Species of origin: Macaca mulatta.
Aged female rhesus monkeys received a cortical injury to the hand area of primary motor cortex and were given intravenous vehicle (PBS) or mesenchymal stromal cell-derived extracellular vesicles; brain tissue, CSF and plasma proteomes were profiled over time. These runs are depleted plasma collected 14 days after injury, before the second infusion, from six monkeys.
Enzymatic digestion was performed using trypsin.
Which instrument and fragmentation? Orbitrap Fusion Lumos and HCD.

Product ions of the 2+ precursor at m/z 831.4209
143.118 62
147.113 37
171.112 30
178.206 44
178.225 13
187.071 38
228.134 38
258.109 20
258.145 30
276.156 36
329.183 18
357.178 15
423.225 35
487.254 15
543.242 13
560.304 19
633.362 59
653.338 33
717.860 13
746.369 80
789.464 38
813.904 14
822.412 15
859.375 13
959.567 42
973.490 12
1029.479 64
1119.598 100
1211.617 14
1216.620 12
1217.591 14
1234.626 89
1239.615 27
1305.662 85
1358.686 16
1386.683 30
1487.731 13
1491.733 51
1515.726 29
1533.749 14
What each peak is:
| m/z | ion |
|---|---|
| 147.113 | y(1) +K |
| 276.156 | y(2) +E |
| 423.225 | y(3) +F |
| 633.362 | y(5) +PL |
| 789.464 | y(6) +R |
| 959.567 | y(8) +GL |
| 1119.598 | y(9) +C[+57.0215] |
| 560.304 | y(9) 2+ |
| 1234.626 | y(10) +D |
| 1305.662 | y(11) +A |
| 653.338 | y(11) 2+ |
| 717.860 | y(12) 2+ +E |
| 1491.733 | y(13) +G |
| 746.369 | y(13) 2+ |
| 171.112 | b(2) +GL |
| 228.134 | b(3) +G |
| 357.178 | b(4) +E |
| 543.242 | b(6) +AD |
| 1029.479 | b(10) |
| 1239.615 | b(12) +PL |
| 1386.683 | b(13) +F |
| 1515.726 | b(14) +E |
| 258.145 | y(2)-H2O |
| 1216.620 | y(10)-H2O |
| 1217.591 | y(10)-NH3 |
| 143.118 | a(2) |
| 329.183 | a(4) |
| 1211.617 | a(12) |
| 1358.686 | a(13) |
| 1487.731 | a(14) |
| 822.412 | precursor-H2O 2+ |
| 187.071 | int(GE) |
| 258.109 | int(GEA) |
| 487.254 | int(PLFE) |
Rank 1: GLGEADC[+57.0215]GLRPLFEK, probability 0.99
PTMs: carbamidomethylation on C7
Formula: C72H116N20O23S
Theoretical neutral mass: 1660.8243 Da
Precursor error: +1.8 ppm
Cleavage: one end was not made by the enzyme